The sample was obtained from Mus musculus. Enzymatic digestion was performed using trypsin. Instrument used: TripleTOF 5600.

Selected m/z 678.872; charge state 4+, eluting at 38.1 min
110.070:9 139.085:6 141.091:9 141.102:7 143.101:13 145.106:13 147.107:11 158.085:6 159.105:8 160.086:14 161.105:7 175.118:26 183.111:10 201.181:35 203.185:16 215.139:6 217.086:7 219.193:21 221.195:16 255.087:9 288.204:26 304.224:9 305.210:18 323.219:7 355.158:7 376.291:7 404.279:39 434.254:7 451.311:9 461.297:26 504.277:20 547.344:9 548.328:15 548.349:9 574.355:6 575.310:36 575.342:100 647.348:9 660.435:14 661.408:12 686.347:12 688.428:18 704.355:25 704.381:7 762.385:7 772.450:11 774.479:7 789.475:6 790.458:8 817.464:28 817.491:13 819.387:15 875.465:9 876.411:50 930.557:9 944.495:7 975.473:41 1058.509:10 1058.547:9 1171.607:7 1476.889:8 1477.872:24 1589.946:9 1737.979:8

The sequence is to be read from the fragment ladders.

Precursor m/z 678.872 at 4+ works out to 2711.459 Da neutral mass.

y ions read from the C-terminal end; the starting point is water plus a proton (19.018):
y1 175.118: +156.100 = R
y2 288.204: +113.086 = L/I
y4 504.277: +216.073 = tentatively D + T, or E + S, order unknown
y5 575.310: +71.033 = A
y6 704.355: +129.045 = E
y7 819.387: +115.032 = D
y8 876.411: +57.024 = G
y9 975.473: +99.062 = V
From the last y ion up to MH+: 1736.99 = residues left unassigned

From the N-terminus, the b series, with one proton (1.007) as its origin:
b1 404.279: +403.272 = V with the terminal +304.21
b2 461.297: +57.018 = G
b3 575.342: +114.045 = N
b4 688.428: +113.086 = L/I
b5 817.464: +129.036 = E
b6 930.557: +113.093 = L/I
b8 1477.872: +547.315 = tentatively D + K(+304.21), order unknown
b10 1737.979: +260.107 = tentatively L/I + M(+15.99), or P + Y, order unknown

These steps get as far as [iTRAQ8plex]-VGNLEL<547.315><260.107>VGDEA<216.073>LR, leaving the gaps open. Read L as L or I.

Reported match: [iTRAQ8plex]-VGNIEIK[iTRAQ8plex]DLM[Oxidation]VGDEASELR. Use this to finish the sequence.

547.315 = K[iTRAQ8plex]D (calculated 547.327)
260.107 = LM[Oxidation] (calculated 260.119)
216.073 = SE (calculated 216.075)
Calculated mass 2711.463 Da; observed 2711.459 Da.

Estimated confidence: 0.99
Peak annotations: 175.118 y1 | 288.204 y2 | 305.210 intact tag | 376.291 a1 | 404.279 b1 | 461.297 b2 | 504.277 y4 | 547.344 a3 | 575.310 y5 | 575.342 b3 | 660.435 a4 | 686.347 y6-H2O | 688.428 b4 | 704.355 y6 | 789.475 a5 | 790.458 int(EIK[iTRAQ8plex]D) | 817.464 b5 | 819.387 y7 | 876.411 y8 | 930.557 b6 | 975.473 y9 | 1058.509 y10-CH4SO | 1477.872 b8 | 1737.979 b10